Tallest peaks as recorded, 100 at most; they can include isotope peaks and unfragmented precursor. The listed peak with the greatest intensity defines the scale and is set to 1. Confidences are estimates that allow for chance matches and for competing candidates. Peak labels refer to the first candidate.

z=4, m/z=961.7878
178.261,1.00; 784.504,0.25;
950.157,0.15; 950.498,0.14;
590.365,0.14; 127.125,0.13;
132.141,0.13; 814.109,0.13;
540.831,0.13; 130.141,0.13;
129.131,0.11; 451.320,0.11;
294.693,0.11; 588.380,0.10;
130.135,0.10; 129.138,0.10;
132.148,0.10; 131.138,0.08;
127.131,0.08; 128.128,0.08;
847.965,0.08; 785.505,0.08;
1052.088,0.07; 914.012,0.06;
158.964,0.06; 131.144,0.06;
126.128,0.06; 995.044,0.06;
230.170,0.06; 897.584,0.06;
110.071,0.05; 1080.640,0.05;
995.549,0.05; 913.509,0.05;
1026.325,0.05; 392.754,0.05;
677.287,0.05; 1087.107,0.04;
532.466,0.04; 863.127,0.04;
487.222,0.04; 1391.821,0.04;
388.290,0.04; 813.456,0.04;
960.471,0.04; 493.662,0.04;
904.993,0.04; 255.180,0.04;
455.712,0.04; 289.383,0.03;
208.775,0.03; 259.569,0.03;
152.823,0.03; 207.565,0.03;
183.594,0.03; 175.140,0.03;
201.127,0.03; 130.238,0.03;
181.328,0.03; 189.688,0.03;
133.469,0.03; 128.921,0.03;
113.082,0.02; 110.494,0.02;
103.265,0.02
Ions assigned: 451.320: y1+, 588.380: y2+, 294.693: y2++, 784.504: y4+, 392.754: y4++, 897.584: y5+, 540.831: b4++, 590.365: b5++, 813.456: b9++, 913.509: b11++, 995.044: b12++, 1087.107: b14++, 950.157: b19+++, 847.965: b10-H2O++, 904.993: b11-NH3++, 110.071: imm H, 126.128: tag reporter, 127.125: tag reporter, 127.131: tag reporter, 128.128: tag reporter, 129.131: tag reporter, 129.138: tag reporter, 130.135: tag reporter, 130.141: tag reporter, 131.138: tag reporter, 131.144: tag reporter, 132.141: tag reporter, 132.148: tag reporter, 785.505: y4+ M+1, 914.012: b11++ M+1, 950.498: b19+++ M+1, 995.549: b12++ M+1
Sequences that fit:
- [TMTpro]-DLK[TMTpro]DVPEGYSLYLAHEFFDVLPVHK[TMTpro] (very likely, 90%)
PTMs: a TMTpro tag on the N-terminus, a TMTpro tag on K3 and a TMTpro tag on K25; Chemical formula: C163[13C]21H278N34[15N]6O48; Precursor error: +4.0 ppm; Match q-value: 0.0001; Protein: Protein arginine methyltransferase NDUFAF7, mitochondrial (Ndufaf7, Q9CWG8); Protein positions: 196-220; Precursor neutral mass: 3843.122 Da; Order taken from the database: D1-D4, P6-Y9, S10-L11, L13-A14, H15-D19, P22-V23

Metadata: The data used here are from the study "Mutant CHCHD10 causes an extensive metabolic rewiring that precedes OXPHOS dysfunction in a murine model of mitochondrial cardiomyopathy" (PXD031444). organism=Mus musculus. The sample: material: heart. Protease: trypsin. Tandem mass spectra were obtained on Orbitrap Fusion Lumos by means of HCD fragmentation.